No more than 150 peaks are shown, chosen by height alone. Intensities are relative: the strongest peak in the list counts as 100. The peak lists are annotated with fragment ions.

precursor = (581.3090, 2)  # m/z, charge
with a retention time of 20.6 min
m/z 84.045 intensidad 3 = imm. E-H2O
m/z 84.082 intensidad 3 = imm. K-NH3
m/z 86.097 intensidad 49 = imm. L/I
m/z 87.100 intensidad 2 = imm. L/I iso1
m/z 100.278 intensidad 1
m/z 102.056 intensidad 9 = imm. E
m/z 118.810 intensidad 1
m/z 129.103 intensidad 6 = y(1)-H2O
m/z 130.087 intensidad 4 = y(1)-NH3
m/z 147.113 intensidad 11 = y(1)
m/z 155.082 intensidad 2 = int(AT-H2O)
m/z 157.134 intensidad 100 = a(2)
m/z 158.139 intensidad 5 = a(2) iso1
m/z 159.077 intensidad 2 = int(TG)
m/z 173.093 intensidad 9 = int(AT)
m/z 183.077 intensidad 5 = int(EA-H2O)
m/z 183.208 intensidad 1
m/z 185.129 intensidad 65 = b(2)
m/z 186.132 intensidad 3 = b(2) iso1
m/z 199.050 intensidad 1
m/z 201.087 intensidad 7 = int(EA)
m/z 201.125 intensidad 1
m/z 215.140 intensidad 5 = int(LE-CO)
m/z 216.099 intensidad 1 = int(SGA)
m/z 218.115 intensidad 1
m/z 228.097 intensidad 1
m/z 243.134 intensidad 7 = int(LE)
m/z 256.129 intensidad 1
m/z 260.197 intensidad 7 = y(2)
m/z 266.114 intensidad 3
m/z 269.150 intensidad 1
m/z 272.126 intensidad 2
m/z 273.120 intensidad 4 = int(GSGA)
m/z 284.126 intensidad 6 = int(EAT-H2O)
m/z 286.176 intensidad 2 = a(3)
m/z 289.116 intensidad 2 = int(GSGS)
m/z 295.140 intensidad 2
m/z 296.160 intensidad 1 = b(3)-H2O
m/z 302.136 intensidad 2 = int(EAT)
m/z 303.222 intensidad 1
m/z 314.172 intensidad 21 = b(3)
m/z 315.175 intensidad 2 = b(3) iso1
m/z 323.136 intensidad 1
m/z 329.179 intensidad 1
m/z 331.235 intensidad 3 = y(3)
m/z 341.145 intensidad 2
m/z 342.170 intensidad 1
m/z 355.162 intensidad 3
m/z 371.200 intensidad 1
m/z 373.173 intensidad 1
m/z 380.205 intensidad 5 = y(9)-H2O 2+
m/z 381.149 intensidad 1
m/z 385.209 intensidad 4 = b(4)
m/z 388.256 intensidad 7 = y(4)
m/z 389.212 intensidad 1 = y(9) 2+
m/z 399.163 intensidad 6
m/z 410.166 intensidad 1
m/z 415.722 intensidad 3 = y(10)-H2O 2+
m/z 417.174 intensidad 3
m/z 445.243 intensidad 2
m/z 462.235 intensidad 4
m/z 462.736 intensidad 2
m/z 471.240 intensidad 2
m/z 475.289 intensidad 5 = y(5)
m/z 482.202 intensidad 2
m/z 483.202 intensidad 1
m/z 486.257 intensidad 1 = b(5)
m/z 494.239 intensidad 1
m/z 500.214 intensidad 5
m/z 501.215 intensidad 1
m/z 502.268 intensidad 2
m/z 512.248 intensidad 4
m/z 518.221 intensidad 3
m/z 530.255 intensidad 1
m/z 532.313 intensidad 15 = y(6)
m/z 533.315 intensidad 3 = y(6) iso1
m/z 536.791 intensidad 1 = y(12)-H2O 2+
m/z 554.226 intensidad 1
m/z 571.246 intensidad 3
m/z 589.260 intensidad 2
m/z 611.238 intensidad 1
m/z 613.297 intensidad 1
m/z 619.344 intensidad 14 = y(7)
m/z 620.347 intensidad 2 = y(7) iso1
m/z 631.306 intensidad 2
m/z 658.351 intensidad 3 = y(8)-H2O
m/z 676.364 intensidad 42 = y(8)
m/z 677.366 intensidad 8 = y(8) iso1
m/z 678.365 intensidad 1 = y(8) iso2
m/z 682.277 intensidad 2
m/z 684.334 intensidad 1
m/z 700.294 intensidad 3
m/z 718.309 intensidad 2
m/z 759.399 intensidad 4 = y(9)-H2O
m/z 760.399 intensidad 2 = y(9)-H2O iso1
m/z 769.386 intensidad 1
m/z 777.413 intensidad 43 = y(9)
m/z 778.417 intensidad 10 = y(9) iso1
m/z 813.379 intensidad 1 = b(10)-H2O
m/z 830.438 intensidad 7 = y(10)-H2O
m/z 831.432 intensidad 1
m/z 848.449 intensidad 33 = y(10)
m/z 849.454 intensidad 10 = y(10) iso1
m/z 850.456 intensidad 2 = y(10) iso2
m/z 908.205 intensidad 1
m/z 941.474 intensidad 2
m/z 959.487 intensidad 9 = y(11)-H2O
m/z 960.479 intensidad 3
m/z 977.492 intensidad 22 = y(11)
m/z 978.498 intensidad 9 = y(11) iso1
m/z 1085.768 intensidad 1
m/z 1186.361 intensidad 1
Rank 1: ALEATGSGSGAIK
P(correct): 99%
Chemical formula: C48H84N14O19 | Calculated mass: 1160.6037 Da | Matched intensity: 86% | Backbone bonds with an ion: 11 of 12 | Measured neutral mass: 1160.603 Da | Order taken from the database: A1-L2

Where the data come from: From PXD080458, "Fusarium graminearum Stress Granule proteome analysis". The sample was taken from Fusarium graminearum. Stress granule-enriched fraction separated by SDS-PAGE; bands excised and trypsin digested; EASY-nLC-1000 with PepMap C18, 90 min gradient; Q Exactive, positive mode, data-dependent top-10 HCD. Protease for the digest: trypsin. Instrument for these spectra: Q Exactive.